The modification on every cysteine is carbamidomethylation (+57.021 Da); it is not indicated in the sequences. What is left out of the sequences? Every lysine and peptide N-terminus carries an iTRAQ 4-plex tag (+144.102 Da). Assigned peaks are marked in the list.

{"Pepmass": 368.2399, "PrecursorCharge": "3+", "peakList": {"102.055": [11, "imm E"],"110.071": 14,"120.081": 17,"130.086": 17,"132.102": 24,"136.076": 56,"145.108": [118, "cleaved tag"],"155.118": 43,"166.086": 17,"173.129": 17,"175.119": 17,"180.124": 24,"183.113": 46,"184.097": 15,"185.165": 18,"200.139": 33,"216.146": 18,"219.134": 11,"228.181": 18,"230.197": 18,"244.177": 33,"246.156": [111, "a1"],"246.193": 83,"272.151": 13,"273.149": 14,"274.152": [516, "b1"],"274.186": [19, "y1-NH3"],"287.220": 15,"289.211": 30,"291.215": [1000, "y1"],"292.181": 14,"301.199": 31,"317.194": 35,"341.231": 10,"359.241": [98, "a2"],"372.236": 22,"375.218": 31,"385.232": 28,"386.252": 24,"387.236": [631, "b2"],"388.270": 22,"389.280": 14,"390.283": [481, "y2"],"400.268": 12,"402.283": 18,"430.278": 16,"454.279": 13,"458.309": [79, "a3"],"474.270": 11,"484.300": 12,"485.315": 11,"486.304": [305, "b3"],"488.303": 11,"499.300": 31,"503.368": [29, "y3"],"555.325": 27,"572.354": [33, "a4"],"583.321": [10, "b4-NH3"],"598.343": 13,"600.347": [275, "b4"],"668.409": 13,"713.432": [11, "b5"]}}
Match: EIVNIVK
Match confidence: 0.98
Chemical formula: C45[13C]6H91N11[15N]2O13 | Error: -2.0 ppm | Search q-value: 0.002 | Organism: Mus musculus | Observed mass: 1101.698 Da | Order not fixed by the main ion series: none

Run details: Origin (species): Mus musculus. Enzymatic digestion was performed using trypsin. Spectra were acquired on Q Exactive.